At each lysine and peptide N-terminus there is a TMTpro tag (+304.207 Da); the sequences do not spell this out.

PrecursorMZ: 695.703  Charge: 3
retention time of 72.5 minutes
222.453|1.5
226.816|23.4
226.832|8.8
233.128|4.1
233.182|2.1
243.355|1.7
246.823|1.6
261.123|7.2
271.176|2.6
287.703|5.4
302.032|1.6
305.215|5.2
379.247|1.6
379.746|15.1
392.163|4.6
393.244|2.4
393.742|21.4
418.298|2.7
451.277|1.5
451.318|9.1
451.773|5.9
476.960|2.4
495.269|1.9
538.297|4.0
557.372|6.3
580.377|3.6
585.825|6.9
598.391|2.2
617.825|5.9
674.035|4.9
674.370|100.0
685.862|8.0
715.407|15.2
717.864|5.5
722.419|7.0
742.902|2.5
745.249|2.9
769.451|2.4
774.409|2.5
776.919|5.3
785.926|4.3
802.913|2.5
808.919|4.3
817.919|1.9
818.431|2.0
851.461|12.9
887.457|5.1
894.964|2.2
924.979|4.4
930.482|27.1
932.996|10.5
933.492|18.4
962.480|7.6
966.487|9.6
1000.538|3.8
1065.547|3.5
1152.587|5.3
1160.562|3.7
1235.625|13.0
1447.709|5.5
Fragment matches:
p-CH4SO+++ 674.37
b4++ 393.74
y11-CH4SO 1235.63
y7 851.46
y8 966.49
y6 722.42
b2-NH3 557.37
b8++ 617.83
y13-CH4SO 1447.71
b10++ 717.86
b2++ 287.70
y10 1152.59
whole tag 305.22
b12-H2O++ 808.92
y4 538.30
y9 1065.55
b1 418.30
y2-NH3 271.18
b11++ 774.41
b4-NH3 769.45
b12++ 817.92
Candidate: LRPDM[+15.9949]SVDEAISYIR
Posterior probability: 99%
Lower-ranked matches: none found
Calculated monoisotopic mass: 2084.0897 Da; Intensity explained: 49%; Bonds covered: 11 of 14; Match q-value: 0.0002; Species: Bdellovibrio bacteriovorus; Stretches of unproven order: P3-D4, Y13-R15

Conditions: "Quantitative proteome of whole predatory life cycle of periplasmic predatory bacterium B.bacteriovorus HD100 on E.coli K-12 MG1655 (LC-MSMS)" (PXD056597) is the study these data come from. The biological material was derived from Bdellovibrio bacteriovorus HD100. Experimental condition: strain: HD100 and K-12 MG1655; material: cell pellet; genotype: wild type; medium: Ca/HEPES buffer. Proteins were cut into peptides with trypsin. The data come from Orbitrap Fusion Lumos.